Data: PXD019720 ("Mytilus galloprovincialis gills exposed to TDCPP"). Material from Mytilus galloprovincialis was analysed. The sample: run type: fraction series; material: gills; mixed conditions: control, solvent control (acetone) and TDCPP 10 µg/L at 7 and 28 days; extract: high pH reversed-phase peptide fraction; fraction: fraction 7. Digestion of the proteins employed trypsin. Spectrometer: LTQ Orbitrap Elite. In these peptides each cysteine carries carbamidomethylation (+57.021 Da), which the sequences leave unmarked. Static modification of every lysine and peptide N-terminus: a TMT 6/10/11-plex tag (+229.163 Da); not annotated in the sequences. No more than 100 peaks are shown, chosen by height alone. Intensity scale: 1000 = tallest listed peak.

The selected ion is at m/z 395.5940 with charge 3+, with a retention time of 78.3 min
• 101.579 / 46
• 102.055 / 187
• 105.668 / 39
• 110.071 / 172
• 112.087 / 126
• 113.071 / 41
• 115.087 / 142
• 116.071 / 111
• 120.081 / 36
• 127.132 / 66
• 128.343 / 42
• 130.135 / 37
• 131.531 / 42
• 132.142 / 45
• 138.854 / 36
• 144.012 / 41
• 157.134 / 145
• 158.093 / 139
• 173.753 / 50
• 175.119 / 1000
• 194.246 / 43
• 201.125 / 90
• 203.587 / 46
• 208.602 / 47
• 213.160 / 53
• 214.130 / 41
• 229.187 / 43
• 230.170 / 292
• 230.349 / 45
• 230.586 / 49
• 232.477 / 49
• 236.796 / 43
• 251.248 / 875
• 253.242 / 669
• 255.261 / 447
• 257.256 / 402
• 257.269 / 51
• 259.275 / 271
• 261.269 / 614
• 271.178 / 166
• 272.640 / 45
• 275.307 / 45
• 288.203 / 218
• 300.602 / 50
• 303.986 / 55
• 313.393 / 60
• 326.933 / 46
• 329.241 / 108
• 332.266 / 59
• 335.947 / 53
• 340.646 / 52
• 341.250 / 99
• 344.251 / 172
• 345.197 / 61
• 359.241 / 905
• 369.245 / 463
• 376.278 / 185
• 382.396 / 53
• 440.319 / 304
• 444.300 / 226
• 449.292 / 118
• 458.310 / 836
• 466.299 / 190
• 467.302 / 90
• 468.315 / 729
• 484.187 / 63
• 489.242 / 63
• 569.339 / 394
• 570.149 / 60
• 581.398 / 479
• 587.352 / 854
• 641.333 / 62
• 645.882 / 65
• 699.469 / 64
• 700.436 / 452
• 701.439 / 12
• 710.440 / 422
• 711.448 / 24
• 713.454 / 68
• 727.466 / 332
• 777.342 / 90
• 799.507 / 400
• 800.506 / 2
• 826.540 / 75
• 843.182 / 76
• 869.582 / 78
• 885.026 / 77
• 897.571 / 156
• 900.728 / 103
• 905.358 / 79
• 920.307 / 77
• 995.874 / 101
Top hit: RVLEVAIR (confident, 99%)
Mods: only the fixed ones
Monoisotopic mass: 1183.7604 Da
Precursor error: -0.2 ppm
Bond coverage: 7 of 7
Organism: Mytilus galloprovincialis
Precursor neutral mass: 1183.760 Da
Stretches of unproven order: none
Fragment matches: Imm-E = 102.06; Imm-R-NH3 = 112.09; reporter ion = 127.13; reporter ion = 130.14; y1-NH3 = 158.09; y1 = 175.12; int. VL = 213.16; cleaved tag = 230.17; y2-NH3 = 271.18; y2 = 288.20; y3 = 359.24; b6²⁺ = 449.29; y4 = 458.31; b2-NH3 = 468.32; y5-H2O = 569.34; b3-NH3 = 581.40; y5 = 587.35; a4 = 699.47; y6 = 700.44; y6 iso1 = 701.44; b4-NH3 = 710.44; b4-NH3 iso1 = 711.45; b4 = 727.47; y7 = 799.51; y7 iso1 = 800.51; b5 = 826.54; a6 = 869.58; b6 = 897.57